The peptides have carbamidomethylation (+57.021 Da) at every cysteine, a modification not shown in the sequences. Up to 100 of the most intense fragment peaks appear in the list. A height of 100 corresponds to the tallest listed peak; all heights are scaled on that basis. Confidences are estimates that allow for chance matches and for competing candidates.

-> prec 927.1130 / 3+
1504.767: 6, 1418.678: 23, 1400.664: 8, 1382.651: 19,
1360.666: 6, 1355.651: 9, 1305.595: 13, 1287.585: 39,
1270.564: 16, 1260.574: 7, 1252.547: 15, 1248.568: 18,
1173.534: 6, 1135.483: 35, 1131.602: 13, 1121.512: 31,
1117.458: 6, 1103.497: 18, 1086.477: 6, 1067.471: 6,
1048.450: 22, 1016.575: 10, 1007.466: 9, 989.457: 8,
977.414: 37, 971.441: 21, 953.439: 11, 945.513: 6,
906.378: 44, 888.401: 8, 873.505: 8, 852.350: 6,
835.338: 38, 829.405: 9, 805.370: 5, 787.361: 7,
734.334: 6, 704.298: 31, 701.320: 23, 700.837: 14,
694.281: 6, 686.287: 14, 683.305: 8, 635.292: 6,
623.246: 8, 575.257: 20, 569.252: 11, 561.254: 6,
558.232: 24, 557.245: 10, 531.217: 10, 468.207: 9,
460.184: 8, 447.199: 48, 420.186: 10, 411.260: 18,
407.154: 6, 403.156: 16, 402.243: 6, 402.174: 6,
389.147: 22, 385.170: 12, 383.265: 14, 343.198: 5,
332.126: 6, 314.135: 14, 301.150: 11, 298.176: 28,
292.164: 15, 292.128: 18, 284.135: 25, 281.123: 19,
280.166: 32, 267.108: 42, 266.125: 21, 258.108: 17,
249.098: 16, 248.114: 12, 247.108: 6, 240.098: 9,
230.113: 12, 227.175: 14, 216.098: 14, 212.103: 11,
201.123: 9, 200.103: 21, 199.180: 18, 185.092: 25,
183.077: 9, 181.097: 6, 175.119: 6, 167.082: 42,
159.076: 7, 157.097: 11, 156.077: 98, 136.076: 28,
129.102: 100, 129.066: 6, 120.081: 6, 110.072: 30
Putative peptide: EYKPTDATTNPSLILSAAAMEQYQH
Probability correct: 99%
Formula: C121H187N31O42S
Error: +0.0 ppm
Share of listed intensity explained: 69%
Backbone bonds with an ion: 17 of 24
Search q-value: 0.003
Precursor neutral mass: 2778.317 Da
Residues the ladder does not order: E1-D6, P11-S12
Annotated peaks: 110.072: Imm-H | 136.076: Imm-Y | 156.077: y1 | 157.097: internal-PS-CO | 159.076: internal-SA | 167.082: internal-PS-H2O | 185.092: internal-PS | 199.180: internal-LI-CO | 201.123: internal-SL | 212.103: internal-NP | 216.098: internal-TN | 227.175: internal-LI | 230.113: internal-SAA | 240.098: internal-EQ-H2O | 258.108: internal-EQ | 266.125: y2-H2O | 267.108: y2-NH3 | 280.166: internal-PSL-H2O | 284.135: y2 | 292.128: internal-QY | 292.164: internal-YK | 298.176: internal-PSL | 301.150: b5-H2O 2+ | 314.135: internal-PTD | 332.126: internal-AME | 343.198: internal-LSAA | 385.170: internal-PTDA | 389.147: internal-MEQ | 411.260: internal-PSLI | 420.186: internal-QYQ | 447.199: y3 | 460.184: internal-AMEQ | 557.245: y4-H2O | 558.232: y4-NH3 | 561.254: b10 2+ | 575.257: y4 | 686.287: y5-H2O | 700.837: b13-H2O 2+ | 704.298: y5 | 734.334: b6 | 787.361: b7-H2O | 805.370: b7 | 835.338: y6 | 888.401: b8-H2O | 906.378: y7 | 977.414: y8 | 989.457: b9-H2O | 1007.466: b9 | 1048.450: y9 | 1103.497: b10-H2O | 1121.512: b10 | 1135.483: y10 | 1248.568: y11 | 1287.585: b12-H2O | 1305.595: b12 | 1400.664: b13-H2O | 1418.678: b13

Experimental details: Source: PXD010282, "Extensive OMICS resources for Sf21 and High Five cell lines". The study's record names Spodoptera frugiperda and Trichoplusia ni. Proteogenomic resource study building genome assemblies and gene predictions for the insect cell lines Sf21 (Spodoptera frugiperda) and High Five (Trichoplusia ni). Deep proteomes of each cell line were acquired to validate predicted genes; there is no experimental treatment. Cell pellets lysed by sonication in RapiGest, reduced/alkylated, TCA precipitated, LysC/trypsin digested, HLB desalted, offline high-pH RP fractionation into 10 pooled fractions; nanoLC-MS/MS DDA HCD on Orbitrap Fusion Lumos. Conditions of this sample: strain: Sf21; material: cells; extract: tryptic peptides, high pH reversed-phase prefractionated; method: MaxQuant Andromeda peak list, HCD FTMS. Proteolysis was carried out with trypsin. Processing: isotope clusters collapsed and converted to charge 1; other peaks left as measured.